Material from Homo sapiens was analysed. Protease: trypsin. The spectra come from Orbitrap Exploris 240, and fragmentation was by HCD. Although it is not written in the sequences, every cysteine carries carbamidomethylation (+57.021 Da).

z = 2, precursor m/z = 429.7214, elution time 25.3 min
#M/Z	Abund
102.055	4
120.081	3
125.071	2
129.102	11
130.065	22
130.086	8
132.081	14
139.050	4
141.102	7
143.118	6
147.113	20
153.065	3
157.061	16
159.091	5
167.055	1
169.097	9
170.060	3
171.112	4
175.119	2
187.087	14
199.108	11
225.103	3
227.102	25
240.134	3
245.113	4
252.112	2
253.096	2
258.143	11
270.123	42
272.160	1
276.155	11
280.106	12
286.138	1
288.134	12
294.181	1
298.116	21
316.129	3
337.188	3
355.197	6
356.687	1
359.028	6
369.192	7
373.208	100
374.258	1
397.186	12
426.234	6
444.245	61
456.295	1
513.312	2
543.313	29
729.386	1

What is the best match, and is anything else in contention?
#1 EWVAPEK | 99%

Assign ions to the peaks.
102.055 a1, 129.102 y1-H2O, 130.086 y1-NH3, 141.102 internal AP-CO, 143.118 internal VA-CO, 147.113 y1, 159.091 W immonium, 169.097 internal AP, 171.112 internal VA, 199.108 internal PE-CO, 227.102 internal PE, 258.143 y2-H2O, 272.160 y5++, 276.155 y2, 288.134 a2, 298.116 b2-H2O, 316.129 b2, 355.197 y3-H2O, 356.687 y6-NH3++, 373.208 y3, 397.186 b3-H2O, 426.234 y4-H2O, 444.245 y4, 543.313 y5, 729.386 y6

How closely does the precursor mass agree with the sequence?
Theoretical m/z = 429.7214, thus error = -0.1 ppm.